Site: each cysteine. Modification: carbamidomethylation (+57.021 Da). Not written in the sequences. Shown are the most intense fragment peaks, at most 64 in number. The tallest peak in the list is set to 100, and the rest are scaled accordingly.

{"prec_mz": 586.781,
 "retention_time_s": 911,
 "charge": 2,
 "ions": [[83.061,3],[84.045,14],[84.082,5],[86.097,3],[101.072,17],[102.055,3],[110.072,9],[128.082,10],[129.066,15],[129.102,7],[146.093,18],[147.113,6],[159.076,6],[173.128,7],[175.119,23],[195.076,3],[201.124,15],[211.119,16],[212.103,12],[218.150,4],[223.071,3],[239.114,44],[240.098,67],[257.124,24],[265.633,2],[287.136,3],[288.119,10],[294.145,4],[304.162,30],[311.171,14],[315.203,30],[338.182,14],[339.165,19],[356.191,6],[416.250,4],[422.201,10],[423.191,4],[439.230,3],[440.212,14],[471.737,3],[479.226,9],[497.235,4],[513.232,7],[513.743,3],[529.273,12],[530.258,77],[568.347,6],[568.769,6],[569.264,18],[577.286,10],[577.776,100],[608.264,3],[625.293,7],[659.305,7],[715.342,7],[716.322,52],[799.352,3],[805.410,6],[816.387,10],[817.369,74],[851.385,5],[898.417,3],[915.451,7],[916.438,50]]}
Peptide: QQVTGEPQ(deam)ER, probability 0.99
Mods: deamidation on Q8
Formula: C47H77N15O20
Monoisotopic mass: 1171.5469 Da
Bonds covered: 7 of 9
From protein: Alpha-hemoglobin-stabilizing protein (AHSP, Q9NZD4)
Precursor neutral mass: 1171.547 Da
Ions assigned: 175.119 y1, 304.162 y2, 530.258 y4, 659.305 y5, 716.322 y6, 817.369 y7, 916.438 y8, 257.124 b2, 356.191 b3, 287.136 y2-NH3, 513.232 y4-NH3, 799.352 y7-H2O, 513.743 y9-H2O²⁺, 239.114 b2-H2O, 240.098 b2-NH3, 338.182 b3-H2O, 339.165 b3-NH3, 439.230 b4-H2O, 440.212 b4-NH3, 497.235 b5-NH3, 625.293 b6-H2O, 851.385 b8-H2O, 101.072 a1, 577.776 precursor-H2O²⁺, 159.076 internal-TG, 173.128 internal-VT-CO, 201.124 internal-VT, 288.119 internal-TGE, 84.045 imm E-H2O, 102.055 imm E

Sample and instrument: The sample was prepared from Homo sapiens. The sample: material: erythroid cells differentiated from umbilical cord blood; fraction: SCX fraction 1; method: label-free, Q Exactive. Proteins were digested with trypsin. Peptide fragmentation: HCD.